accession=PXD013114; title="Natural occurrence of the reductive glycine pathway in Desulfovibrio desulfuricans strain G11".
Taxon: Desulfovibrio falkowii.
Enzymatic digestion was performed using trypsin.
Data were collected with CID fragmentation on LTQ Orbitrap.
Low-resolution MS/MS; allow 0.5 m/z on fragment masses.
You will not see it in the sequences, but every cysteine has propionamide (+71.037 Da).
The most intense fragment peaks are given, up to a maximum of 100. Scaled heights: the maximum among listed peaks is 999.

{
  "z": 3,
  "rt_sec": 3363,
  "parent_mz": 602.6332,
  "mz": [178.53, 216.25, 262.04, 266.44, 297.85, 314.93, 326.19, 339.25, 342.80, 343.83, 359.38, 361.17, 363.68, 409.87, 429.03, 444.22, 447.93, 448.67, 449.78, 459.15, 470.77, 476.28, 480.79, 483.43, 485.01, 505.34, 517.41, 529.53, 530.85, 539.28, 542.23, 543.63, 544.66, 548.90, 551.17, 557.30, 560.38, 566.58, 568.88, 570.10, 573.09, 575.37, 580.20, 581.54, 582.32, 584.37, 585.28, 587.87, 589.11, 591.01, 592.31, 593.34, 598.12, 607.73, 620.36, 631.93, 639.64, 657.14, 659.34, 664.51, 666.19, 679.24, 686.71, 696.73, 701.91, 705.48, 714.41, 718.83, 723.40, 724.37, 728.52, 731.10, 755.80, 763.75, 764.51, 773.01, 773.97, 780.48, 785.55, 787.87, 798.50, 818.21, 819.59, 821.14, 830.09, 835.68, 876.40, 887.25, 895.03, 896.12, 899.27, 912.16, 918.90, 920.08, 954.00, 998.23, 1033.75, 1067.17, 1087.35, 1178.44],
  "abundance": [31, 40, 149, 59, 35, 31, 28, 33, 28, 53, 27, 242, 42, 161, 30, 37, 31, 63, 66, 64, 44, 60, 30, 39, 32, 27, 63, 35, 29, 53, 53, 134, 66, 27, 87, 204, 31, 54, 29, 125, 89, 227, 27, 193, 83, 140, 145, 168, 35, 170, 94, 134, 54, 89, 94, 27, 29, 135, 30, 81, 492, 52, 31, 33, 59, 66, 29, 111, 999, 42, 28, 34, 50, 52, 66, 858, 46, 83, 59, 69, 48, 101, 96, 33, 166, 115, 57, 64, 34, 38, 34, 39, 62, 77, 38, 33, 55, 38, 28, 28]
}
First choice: M[Oxidation]NVDENPATPTKFGIR (99%)
Modified residues: oxidation on M1; Calculated mass: 1804.8778 Da; Precursor error: -0.0 ppm; Share of listed intensity explained: 40%; Backbone bonds with an ion: 8 of 15; From protein: Thioredoxin (trxA, A0ABQ0E867); Protein positions: 56-71; Species: Desulfovibrio falkowii; Neutral mass: 1804.878 Da; Order not shown by the fragments: E5-A8, K12-R16
Fragment matches:
262.04 b2
361.17 b3
409.87 y7^2
476.28 b4
543.63 b10^2
592.31 y11-H2O^2
620.36 y5
666.19 y12^2
723.40 y13^2
773.01 y14^2
818.21 y7
830.09 y15^2
887.25 b8